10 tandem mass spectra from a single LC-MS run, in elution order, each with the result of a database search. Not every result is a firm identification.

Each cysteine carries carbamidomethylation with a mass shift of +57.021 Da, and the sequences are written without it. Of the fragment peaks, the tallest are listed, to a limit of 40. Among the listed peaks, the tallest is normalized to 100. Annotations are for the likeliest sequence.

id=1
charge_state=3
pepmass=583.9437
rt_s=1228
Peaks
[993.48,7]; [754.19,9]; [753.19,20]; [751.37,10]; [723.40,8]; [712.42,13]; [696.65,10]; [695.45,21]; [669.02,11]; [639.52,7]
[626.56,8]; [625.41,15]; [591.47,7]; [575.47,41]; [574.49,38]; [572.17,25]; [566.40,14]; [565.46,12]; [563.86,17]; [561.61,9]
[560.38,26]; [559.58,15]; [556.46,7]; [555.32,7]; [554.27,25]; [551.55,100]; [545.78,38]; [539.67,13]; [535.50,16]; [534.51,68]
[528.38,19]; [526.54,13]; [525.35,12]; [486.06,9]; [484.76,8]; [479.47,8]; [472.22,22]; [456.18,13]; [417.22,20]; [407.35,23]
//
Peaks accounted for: 591.47 y10(2+), 545.78 y14(3+), 472.22 b4, 572.17 b10(2+)
Top candidate: (fo)-SSRIPRPSM(ox)SQGCSR
ID confidence: 35%
Other contenders: none close

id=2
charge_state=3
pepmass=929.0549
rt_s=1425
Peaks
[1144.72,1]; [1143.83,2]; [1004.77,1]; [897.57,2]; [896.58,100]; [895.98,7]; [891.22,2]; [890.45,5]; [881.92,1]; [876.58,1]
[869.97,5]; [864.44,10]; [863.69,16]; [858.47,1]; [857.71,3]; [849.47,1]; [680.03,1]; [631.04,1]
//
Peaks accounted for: 1143.83 b19-H3PO4(2+)
Top candidate: SHPRPAEEYEDDAERRS(ph)PT(ph)PER at M+1
ID confidence: 45%
Other contenders: S(ph)HPRPAEEYEDDAERRS(ph)PTPER at M+1 - 5%

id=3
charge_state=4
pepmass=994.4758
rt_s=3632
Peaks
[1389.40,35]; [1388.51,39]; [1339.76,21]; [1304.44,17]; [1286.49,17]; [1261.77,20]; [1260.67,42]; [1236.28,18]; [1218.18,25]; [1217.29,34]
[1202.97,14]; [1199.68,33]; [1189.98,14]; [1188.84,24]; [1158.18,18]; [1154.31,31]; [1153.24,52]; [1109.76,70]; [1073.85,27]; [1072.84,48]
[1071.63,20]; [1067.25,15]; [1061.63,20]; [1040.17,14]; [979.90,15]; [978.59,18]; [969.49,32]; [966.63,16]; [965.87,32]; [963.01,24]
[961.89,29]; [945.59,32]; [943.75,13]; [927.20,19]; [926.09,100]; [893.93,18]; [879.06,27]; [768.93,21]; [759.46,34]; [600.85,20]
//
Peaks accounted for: 1109.76 y22(2+), 1153.24 y23(2+), 1188.84 y24(2+), 1217.29 y25(2+), 1260.67 y26(2+), 1304.44 y27(2+), 1388.51 y29(2+), 926.09 y29(3+), 1072.84 y33(3+), 759.46 b7, 1071.63 b10, 879.06 b18(2+), 1199.68 b11 or b25(2+), 1339.76 y28(2+) or a13, 969.49 precursor-H3PO4(4+)
Top candidate: KANSTQEPSQQPASSGASPLSASEGPES(ph)PGSSRPSVAGLR at M+1
ID confidence: 45%
Other contenders: KANSTQEPSQQPASSGASPLSAS(ph)EGPESPGSSRPSVAGLR at M+1 - 15%; KANSTQEPSQQPASSGASPLS(ph)ASEGPESPGSSRPSVAGLR at M+1 - 15%

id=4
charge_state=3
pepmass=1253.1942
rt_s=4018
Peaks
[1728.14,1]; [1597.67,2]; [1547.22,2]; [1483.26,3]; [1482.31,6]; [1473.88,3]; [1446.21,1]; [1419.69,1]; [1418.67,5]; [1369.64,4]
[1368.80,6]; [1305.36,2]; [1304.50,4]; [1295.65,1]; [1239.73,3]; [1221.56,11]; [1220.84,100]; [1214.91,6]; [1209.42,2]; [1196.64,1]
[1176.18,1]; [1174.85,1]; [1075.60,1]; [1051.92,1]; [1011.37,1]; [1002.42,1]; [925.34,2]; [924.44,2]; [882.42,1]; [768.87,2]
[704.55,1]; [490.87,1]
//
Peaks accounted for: no assignments
Top candidate: LEECLCNVELM(ox)S(ph)PASSNSSGSLSPSSSSDCLLSR at M+1
ID confidence: 20%
Other contenders: LEECLCN(deam)VELM(ox)S(ph)PASSNSSGSLSPSSSSDCLLSR - 10%; RAHNDHPNNFSRSPPYTDDVNGCWGWQQSWE - 5%

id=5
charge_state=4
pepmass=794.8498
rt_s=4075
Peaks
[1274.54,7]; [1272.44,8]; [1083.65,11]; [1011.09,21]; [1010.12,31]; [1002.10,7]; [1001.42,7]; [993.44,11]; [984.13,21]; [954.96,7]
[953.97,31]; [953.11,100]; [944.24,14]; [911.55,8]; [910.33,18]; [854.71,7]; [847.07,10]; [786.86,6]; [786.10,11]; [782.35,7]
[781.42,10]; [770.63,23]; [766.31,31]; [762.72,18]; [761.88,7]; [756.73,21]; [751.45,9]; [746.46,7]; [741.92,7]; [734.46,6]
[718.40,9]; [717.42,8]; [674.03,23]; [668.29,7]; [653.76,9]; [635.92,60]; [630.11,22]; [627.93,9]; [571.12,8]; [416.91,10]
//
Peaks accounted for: 847.07 y8, 984.13 y9, 944.24 y19(2+), 674.03 b14(2+), 1001.42 b31(3+)
Top candidate: GSDGPTYSHGHGHGYAGAAPAFPHEGPNSSTR
ID confidence: 30%
Other contenders: LCYFTLPFGESQVAICDGSFTIPDN(deam)S(ph)R at M+1 - 20%; LCYFTLPFGESQVAICDGSFTIPDNS(ph)R at M+2 - 5%

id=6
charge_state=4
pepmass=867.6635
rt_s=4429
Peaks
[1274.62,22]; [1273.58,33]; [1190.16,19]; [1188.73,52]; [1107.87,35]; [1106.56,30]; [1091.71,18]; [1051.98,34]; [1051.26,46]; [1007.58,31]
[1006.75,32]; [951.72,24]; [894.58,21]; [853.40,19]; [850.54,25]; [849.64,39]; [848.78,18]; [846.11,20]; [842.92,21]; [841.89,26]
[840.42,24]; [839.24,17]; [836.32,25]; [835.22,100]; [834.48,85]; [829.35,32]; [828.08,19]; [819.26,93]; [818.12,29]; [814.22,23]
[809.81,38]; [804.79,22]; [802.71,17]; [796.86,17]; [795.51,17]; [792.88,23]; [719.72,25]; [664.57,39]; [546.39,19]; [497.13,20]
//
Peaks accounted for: 894.58 y15(2+), 951.72 y16(2+), 1051.26 y18(2+), 1188.73 y20(2+), 792.88 y20(3+), 1273.58 y22(2+), 849.64 y22(3+), 497.13 b10(2+), 1091.71 b11, 546.39 b11(2+), 719.72 b14(2+), 840.42 b16(2+)
Top candidate: RLLGPQNAAAVFQAQNSDVQDS(ph)PQHNPEQAR at M+1
ID confidence: 60%
Other contenders: RLLGPQNAAAVFQAQNSDVQDS(ph)PQHN(deam)PEQAR - 10%; RLLGPQNAAAVFQAQNS(ph)DVQDSPQHNPEQAR at M+1 - 5%

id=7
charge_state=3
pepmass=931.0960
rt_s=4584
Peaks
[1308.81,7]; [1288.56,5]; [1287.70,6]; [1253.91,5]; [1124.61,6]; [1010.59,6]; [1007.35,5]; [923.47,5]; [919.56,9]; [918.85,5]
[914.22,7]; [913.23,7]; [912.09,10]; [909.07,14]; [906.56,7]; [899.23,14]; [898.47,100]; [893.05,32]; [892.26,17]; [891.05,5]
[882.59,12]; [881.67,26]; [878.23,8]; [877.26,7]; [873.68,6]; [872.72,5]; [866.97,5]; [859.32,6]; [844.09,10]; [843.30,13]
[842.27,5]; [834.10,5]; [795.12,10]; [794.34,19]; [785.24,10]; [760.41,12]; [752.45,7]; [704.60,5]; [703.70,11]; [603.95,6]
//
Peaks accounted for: 760.41 y8, 1010.59 y10, 1124.61 y11, 1253.91 y22(2+), 893.05 y24(3+), 752.45 b13(2+), 891.05 b15(2+), 1308.81 b24(2+), 906.56 y9-NH3, 603.95 b11-H3PO4(2+), 785.24 b14-H3PO4(2+), 842.27 b15-H3PO4(2+), 703.70 b13-H3PO4(2+) or y7, 898.47 precursor-H3PO4(3+)
Top candidate: NGLHRPVS(ph)TDFAQYNSYGDISGGVR at M+1
ID confidence: 60%
Other contenders: NGLHRPVST(ph)DFAQYNSYGDISGGVR at M+1 - 25%
Source protein: Actin-binding LIM protein 1 (Ablim1, Q8K4G5) | Protein's organism: Mus musculus

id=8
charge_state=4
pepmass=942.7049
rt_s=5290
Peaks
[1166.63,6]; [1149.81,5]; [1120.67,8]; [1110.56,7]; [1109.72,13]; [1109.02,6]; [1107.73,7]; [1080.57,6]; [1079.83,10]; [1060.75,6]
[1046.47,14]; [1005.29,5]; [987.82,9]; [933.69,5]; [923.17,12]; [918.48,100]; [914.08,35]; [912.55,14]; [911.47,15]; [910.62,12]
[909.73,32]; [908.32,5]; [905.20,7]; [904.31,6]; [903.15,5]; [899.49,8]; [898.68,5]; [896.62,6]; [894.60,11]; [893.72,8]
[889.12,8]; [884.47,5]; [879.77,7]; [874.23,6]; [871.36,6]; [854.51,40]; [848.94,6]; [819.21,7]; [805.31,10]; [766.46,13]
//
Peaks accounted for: no assignments
Top candidate: unknown

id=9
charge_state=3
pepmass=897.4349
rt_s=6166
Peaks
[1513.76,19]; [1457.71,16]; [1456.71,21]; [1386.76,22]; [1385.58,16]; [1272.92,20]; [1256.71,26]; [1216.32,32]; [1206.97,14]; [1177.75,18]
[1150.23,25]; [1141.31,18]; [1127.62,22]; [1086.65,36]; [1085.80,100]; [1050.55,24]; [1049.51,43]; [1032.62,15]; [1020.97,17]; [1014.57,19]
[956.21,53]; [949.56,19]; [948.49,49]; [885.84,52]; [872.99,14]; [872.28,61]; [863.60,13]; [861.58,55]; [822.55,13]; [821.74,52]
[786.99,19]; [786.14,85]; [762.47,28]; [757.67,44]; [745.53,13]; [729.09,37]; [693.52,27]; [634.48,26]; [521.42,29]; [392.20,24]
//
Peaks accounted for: no assignments
Top candidate: not identified

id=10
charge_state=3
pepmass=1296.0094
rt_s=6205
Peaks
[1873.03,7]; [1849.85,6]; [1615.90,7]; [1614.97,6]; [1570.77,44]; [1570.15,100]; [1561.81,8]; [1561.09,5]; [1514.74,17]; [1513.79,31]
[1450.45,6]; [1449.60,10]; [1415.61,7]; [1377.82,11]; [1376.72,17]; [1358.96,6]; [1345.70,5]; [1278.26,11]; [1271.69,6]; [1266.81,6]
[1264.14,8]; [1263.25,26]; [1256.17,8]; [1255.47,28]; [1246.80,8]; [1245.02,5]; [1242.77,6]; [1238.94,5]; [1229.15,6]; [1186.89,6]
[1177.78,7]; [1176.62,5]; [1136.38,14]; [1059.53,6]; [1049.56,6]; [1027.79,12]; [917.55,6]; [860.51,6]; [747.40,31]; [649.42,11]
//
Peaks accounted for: 860.51 y8, 1059.53 y10, 1345.70 y13, 1513.79 y15, 1614.97 y16, 1255.47 y25(2+), 917.55 b10, 1176.62 b13, 1376.72 b15, 1136.38 b24(2+), 1186.89 b25(2+), 1449.60 b31(2+), 649.42 y7-H3PO4, 1271.69 b14-H2O, 1027.79 b22-H2O(2+), 1177.78 b25-H2O(2+), 747.40 y7 or b8, 1570.15 b33(2+) or y32(2+), 1263.25 precursor-H3PO4(3+), 1377.82 b15+i, 1514.74 y15+i, 1615.90 y16+i
Top candidate: LPPGVDPAAVTSALSPEGVLSIQATPASAQAQLPS(ph)PPAAK at M+1
ID confidence: 75%
Other contenders: LPPGVDPAAVTSALSPEGVLSIQATPASAQ(deam)AQLPS(ph)PPAAK - 10%
Source protein: Heat shock protein beta-6 (Hspb6, Q5EBG6) | Protein's organism: Mus musculus

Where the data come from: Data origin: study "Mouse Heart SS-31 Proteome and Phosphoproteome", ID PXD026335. Derived from Mus musculus. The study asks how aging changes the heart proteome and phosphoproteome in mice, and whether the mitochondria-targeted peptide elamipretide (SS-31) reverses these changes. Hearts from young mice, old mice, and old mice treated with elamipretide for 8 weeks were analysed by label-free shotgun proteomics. The sample: material: heart; extract: phosphopeptide enrichment (Fe-IMAC); method: LTQ Orbitrap Velos, CID ion trap MS/MS. The proteins underwent trypsin digestion. The fragments were produced by CID. Fragment masses are of low resolution, good to about 0.5 m/z.